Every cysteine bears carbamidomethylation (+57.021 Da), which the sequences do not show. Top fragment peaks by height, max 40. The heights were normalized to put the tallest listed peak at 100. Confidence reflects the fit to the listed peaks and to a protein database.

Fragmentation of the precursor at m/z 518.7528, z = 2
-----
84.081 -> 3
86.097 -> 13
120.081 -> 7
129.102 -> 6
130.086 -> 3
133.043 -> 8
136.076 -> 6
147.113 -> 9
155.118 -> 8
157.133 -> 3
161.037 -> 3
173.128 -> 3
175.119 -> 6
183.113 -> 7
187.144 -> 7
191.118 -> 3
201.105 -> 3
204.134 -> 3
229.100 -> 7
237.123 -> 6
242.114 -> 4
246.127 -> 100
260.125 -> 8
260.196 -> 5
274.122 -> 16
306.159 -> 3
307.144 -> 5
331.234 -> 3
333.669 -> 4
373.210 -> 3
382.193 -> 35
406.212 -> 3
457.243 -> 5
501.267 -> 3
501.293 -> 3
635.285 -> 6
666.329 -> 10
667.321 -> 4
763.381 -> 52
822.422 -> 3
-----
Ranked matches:
* CLPPYVCK | 98%
Calculated mass: 1035.4882 Da
Precursor mass error: +2.8 ppm
Matched intensity: 71%
Cleavages seen: 5 of 7
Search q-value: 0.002
Organism: Psylliodes chrysocephalus
Order taken from the database: C1-L2, P4-Y5
Fragment annotation:
-----
84.081 -> 3 (imm. K-NH3)
86.097 -> 13 (imm. L/I)
120.081 -> 7 (unassigned)
129.102 -> 6 (y1-H2O+)
130.086 -> 3 (y1-NH3+)
133.043 -> 8 (a1+)
136.076 -> 6 (imm. Y)
147.113 -> 9 (y1+)
155.118 -> 8 (unassigned)
157.133 -> 3 (unassigned)
161.037 -> 3 (unassigned)
173.128 -> 3 (unassigned)
175.119 -> 6 (unassigned)
183.113 -> 7 (unassigned)
187.144 -> 7 (unassigned)
191.118 -> 3 (unassigned)
201.105 -> 3 (unassigned)
204.134 -> 3 (unassigned)
229.100 -> 7 (unassigned)
237.123 -> 6 (unassigned)
242.114 -> 4 (unassigned)
246.127 -> 100 (a2+)
260.125 -> 8 (unassigned)
260.196 -> 5 (unassigned)
274.122 -> 16 (b2+)
306.159 -> 3 (unassigned)
307.144 -> 5 (y2+)
331.234 -> 3 (unassigned)
333.669 -> 4 (y5++)
373.210 -> 3 (unassigned)
382.193 -> 35 (y6++)
406.212 -> 3 (y3+)
457.243 -> 5 (int. PPYV)
501.267 -> 3 (unassigned)
501.293 -> 3 (unassigned)
635.285 -> 6 (unassigned)
666.329 -> 10 (y5+)
667.321 -> 4 (unassigned)
763.381 -> 52 (y6+)
822.422 -> 3 (unassigned)
-----

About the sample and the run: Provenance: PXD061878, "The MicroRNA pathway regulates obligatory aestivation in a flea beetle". Sample organism: Psylliodes chrysocephalus. The sample: material: whole body, adult females (pool of 4). The protein sample was treated with trypsin for digestion. Recorded with HCD fragmentation (instrument: Q Exactive).